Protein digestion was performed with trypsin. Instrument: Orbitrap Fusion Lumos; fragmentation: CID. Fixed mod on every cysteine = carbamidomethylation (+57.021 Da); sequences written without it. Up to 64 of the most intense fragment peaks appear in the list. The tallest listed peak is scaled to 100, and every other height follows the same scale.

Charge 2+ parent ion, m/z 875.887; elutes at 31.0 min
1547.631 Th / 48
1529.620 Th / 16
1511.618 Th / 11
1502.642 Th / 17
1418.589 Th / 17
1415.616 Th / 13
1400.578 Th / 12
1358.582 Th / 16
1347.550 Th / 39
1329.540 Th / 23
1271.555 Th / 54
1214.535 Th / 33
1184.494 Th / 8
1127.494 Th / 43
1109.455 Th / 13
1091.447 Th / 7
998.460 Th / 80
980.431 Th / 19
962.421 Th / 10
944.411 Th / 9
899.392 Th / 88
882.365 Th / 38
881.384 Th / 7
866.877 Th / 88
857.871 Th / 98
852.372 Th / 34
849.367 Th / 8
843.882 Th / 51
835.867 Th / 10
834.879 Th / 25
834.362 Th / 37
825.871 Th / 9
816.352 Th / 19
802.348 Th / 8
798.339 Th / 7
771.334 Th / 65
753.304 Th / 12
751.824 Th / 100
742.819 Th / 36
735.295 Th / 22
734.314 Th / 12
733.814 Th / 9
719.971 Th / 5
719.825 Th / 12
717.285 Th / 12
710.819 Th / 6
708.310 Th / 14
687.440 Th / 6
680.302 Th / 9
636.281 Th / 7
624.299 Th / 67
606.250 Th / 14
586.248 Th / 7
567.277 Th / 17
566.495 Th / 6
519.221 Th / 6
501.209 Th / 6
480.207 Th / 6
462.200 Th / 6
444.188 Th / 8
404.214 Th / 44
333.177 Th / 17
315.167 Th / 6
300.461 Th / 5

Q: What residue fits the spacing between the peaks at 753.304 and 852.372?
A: Gap 99.068: valine (V), residue mass 99.068.

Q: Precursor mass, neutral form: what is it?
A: The value is 1749.759 Da, the product of (m/z − 1.00728) and 2.

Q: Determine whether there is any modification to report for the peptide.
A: Yes: oxidation on M11.

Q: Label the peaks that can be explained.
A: 333.18 [y3 +EGK] | 404.21 [y4 +A] | 567.28 [y5 +Y] | 624.30 [y6 +G] | 771.33 [y7 +M[Oxidation]] | 899.39 [y8 +Q] | 998.46 [y9 +V] | 1127.49 [y10 +E] | 1214.54 [y11 +S] | 1271.56 [y12 +G] | 636.28 [y12^2] | 1358.58 [y13 +S] | 1415.62 [y14 +G] | 708.31 [y14^2] | 1502.64 [y15 +S] | 751.82 [y15^2] | 802.35 [y16^2 +T] | 480.21 [b5] | 753.30 [b8 +GSE] | 852.37 [b9 +V] | 980.43 [b10 +Q] | 1184.49 [b12 +M[Oxidation]G] | 1347.55 [b13 +Y] | 1418.59 [b14 +A] | 1547.63 [b15 +E] | 315.17 [y3-H2O] | 881.38 [y8-H2O] | 882.37 [y8-NH3] | 719.83 [y15-CH4SO^2] | 742.82 [y15-H2O^2] | 462.20 [b5-H2O] | 519.22 [b6-H2O] | 606.25 [b7-H2O] | 735.30 [b8-H2O] | 834.36 [b9-H2O] | 962.42 [b10-H2O] | 1109.46 [b11-H2O] | 1329.54 [b13-H2O] | 1400.58 [b14-H2O] | 1529.62 [b15-H2O] | 843.88 [prec-CH4SO^2] | 866.88 [prec-H2O^2]

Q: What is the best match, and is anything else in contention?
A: FTSGSGSEVQM[Oxidation]GYAEGK
P(correct): 0.99

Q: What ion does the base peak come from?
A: At m/z 751.824: y15^2, corresponding to the last 15 residues (SGSGSEVQMGYAEGK), charge 2+.

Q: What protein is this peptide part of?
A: Propanediol dehydratase large subunit (pduC, P37450, Salmonella typhimurium), residues 258 to 274; the same sequence is also encoded elsewhere (other genes: 7).